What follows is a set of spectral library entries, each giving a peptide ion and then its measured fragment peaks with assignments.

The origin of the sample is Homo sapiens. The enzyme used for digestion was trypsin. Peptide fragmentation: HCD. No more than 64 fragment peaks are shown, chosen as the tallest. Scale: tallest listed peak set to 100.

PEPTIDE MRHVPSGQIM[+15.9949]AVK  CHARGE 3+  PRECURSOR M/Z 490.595
110.072:4 [immonium H]
120.081:6
129.103:14 [y1-H2O]
130.087:8 [y1-NH3]
136.076:4
145.098:7
147.113:13 [y1]
155.082:5
157.098:6 [internal PS-CO]
173.092:5
175.119:5
185.092:9 [internal PS]
187.145:11
213.108:5 [b3^2+]
246.182:4 [y2]
248.645:9
262.643:8 [b4^2+]
271.123:6 [b2-NH3]
287.185:7
288.150:14 [b2]
317.218:5 [y3]
354.683:6 [b6^2+]
370.173:6 [internal PSGQ]
385.189:4
391.711:6
400.259:6 [y4-CH4SO]
418.232:5
425.209:61 [b3]
441.757:20 [y9-CH4SO^2+]
447.225:14 [b8^2+]
464.256:10 [y4]
465.251:6
469.264:12 [precursor-CH4SO^3+]
473.757:50 [y9^2+]
481.910:4
484.594:8 [precursor-H2O^3+]
484.925:10 [precursor-NH3^3+]
496.283:38 [a4]
503.771:6 [b9^2+]
513.338:6 [y5-CH4SO]
515.592:4
524.278:100 [b4]
526.278:6
572.941:7
577.278:6
577.343:7 [y5]
577.790:6
596.620:11
597.289:20
612.808:7 [b11^2+]
630.297:4 [internal PSGQIM[+15.9949]]
653.832:12 [b12-NH3^2+]
698.419:9 [y7-CH4SO]
705.394:4 [y6]
722.358:4
762.420:21 [y7]
765.383:6 [b7]
785.456:15 [y8-CH4SO]
800.400:4
849.452:27 [y8]
859.429:5
882.511:12 [y9-CH4SO]
893.448:6 [b8]
946.507:18 [y9]
Assignment confidence: firm